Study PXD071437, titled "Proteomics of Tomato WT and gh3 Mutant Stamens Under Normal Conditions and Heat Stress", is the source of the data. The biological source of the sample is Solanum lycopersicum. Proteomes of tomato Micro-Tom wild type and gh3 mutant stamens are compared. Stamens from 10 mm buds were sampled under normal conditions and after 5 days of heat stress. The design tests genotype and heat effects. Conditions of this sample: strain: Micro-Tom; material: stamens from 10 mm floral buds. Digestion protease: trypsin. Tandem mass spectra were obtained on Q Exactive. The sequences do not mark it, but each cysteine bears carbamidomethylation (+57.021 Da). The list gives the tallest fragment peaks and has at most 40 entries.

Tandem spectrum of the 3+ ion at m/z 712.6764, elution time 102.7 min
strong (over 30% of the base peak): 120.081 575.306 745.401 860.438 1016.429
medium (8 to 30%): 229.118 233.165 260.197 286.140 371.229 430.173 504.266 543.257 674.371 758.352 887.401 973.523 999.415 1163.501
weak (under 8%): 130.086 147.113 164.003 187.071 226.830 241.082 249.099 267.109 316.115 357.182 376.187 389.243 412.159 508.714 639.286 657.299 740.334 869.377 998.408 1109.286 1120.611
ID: EHYLNTEEFIDAVADELK
Match confidence: confident
Modifications: none | Monoisotopic mass: 2135.0059 Da | Share of listed intensity explained: 92% | Bond coverage: 16 of 17 | Protein: Isocitrate dehydrogenase [NADP] (LOC101268602, A0A3Q7E8I1) | Location: 390-407 | Observed mass: 2135.007 Da
What each peak is:
imm F	120.081
y(1)-NH3	130.086
y(1)	147.113
internal-DA	187.071
internal-ID	229.118
b(2)-H2O	249.099
y(2)	260.197
b(2)	267.109
internal-DAV	286.140
internal-ADE	316.115
y(3)-H2O	371.229
internal-FID	376.187
y(3)	389.243
b(3)-H2O	412.159
b(3)	430.173
y(4)	504.266
b(8)++	508.714
b(4)	543.257
y(5)	575.306
b(5)-H2O	639.286
b(5)	657.299
y(6)	674.371
b(6)-H2O	740.334
y(7)	745.401
b(6)	758.352
y(8)	860.438
b(7)-H2O	869.377
b(7)	887.401
y(9)	973.523
b(8)-NH3	999.415
b(8)	1016.429
b(9)	1163.501